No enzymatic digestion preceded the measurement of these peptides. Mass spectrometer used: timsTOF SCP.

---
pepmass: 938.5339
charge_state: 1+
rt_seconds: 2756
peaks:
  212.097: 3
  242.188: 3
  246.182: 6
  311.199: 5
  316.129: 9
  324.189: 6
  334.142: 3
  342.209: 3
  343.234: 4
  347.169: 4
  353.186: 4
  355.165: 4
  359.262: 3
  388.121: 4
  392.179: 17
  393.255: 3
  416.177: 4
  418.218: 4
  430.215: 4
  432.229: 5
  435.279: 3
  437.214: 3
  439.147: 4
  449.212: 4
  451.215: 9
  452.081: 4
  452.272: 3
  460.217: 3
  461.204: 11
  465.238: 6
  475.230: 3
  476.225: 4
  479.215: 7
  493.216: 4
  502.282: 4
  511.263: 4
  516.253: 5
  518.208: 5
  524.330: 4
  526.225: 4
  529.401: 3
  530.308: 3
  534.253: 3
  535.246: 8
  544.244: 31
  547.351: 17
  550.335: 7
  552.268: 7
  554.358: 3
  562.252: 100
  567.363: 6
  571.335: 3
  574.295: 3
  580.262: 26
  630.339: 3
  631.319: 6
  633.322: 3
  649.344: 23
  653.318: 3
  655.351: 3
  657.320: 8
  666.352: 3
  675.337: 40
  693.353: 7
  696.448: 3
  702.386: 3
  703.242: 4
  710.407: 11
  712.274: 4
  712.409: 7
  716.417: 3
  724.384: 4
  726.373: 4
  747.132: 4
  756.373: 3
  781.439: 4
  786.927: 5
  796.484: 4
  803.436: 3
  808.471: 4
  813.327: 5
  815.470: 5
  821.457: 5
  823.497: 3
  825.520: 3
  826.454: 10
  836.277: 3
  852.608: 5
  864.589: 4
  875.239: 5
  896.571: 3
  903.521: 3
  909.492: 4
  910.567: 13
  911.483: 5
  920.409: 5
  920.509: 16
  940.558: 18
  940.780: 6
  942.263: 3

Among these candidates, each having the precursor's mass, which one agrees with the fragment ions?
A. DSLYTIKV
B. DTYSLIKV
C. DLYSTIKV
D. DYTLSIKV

Option C.

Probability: 0.99
Assignments:
246.182	y2
343.234	internal-TIK
359.262	y3
392.179	b3
451.215	a4
461.204	b4-H2O
465.238	internal-LYST
479.215	b4
530.308	y5-NH3
547.351	y5
552.268	a5
562.252	b5-H2O
580.262	b5
675.337	b6-H2O
693.353	b6
710.407	y6
803.436	b7-H2O
821.457	b7
823.497	y7
920.509	precursor-H2O